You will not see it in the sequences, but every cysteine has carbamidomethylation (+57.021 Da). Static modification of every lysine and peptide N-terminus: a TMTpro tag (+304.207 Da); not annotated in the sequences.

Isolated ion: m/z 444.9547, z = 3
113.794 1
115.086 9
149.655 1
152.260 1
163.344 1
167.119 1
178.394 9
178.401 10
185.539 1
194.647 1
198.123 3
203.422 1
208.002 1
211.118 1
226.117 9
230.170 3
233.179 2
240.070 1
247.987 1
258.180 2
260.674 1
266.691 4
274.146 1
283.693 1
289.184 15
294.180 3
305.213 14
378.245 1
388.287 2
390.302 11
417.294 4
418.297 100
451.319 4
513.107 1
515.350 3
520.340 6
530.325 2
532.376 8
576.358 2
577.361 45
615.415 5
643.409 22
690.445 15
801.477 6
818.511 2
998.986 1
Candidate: LPQIGS[Dehydrated]K
Chance of being right: 90%
Formula: C49[13C]14H107N11[15N]4O15; Monoisotopic mass: 1331.8422 Da; Precursor mass error: +0.0 ppm; Explained intensity: 76%; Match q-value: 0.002; Precursor neutral mass: 1331.842 Da; Order not fixed by the main ion series: none
Matched peaks:
113.794 1 ?
115.086 9 ?
149.655 1 ?
152.260 1 ?
163.344 1 ?
167.119 1 ?
178.394 9 ?
178.401 10 ?
185.539 1 ?
194.647 1 ?
198.123 3 int PQ-CO
203.422 1 ?
208.002 1 ?
211.118 1 ?
226.117 9 int PQ
230.170 3 ?
233.179 2 ?
240.070 1 ?
247.987 1 ?
258.180 2 ?
260.674 1 y2++
266.691 4 ?
274.146 1 ?
283.693 1 ?
289.184 15 y3++
294.180 3 ?
305.213 14 intact tag
378.245 1 ?
388.287 2 ?
390.302 11 a1
417.294 4 ?
418.297 100 b1
451.319 4 y1
513.107 1 ?
515.350 3 b2
520.340 6 y2
530.325 2 ?
532.376 8 ?
576.358 2 ?
577.361 45 y3
615.415 5 a3
643.409 22 b3
690.445 15 y4
801.477 6 y5-NH3
818.511 2 y5
998.986 1 ?

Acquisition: Taxon: Homo sapiens. Recorded for this sample: extract: phosphopeptide enrichment (Fe-NTA). Proteins were subjected to digestion with trypsin. Acquisition details: instrument Orbitrap Fusion Lumos, fragmentation HCD.